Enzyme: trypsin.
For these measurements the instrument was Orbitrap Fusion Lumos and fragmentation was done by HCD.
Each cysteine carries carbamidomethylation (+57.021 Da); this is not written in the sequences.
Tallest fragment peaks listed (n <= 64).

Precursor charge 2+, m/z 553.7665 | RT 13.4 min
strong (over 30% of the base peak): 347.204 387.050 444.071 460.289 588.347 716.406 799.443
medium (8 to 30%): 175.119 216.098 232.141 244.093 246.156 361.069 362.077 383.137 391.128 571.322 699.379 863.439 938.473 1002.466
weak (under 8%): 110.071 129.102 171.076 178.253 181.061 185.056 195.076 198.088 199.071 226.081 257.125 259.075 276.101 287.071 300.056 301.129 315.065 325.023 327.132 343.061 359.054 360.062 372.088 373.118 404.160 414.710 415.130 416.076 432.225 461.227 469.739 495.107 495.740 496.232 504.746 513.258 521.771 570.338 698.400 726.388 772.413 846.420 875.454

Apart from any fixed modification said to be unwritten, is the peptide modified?
Modified: yes (oxidation on M3).

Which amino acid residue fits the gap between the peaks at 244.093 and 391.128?
The difference is 147.035, which corresponds to methionine (M) with oxidation, residue mass 147.035.

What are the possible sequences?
{"NEM(+15.99)QQITAR": "very strong"}

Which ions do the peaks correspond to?
| m/z | ion |
|---|---|
| 175.119 | y1 |
| 216.098 | a2 |
| 226.081 | b2-18 |
| 244.093 | b2 |
| 246.156 | y2 |
| 257.125 | internal QQ |
| 276.101 | internal M(+15.99)Q |
| 327.132 | b3-64 |
| 347.204 | y3 |
| 373.118 | b3-18 |
| 391.128 | b3 |
| 404.160 | internal M(+15.99)QQ |
| 432.225 | y7(2+) |
| 460.289 | y4 |
| 521.771 | precursor-64(2+) |
| 570.338 | y5-18 |
| 571.322 | y5-17 |
| 588.347 | y5 |
| 698.400 | y6-18 |
| 699.379 | y6-17 |
| 716.406 | y6 |
| 799.443 | y7-64 |
| 846.420 | y7-17 |
| 863.439 | y7 |

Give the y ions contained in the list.
y1, y2, y3, y4, y5, y6 and y7.

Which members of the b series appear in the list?
b2 and b3.

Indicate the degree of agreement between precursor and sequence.
Calculated m/z 553.7666 implies an error of -0.1 ppm.

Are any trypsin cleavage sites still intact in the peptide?
No missed sites.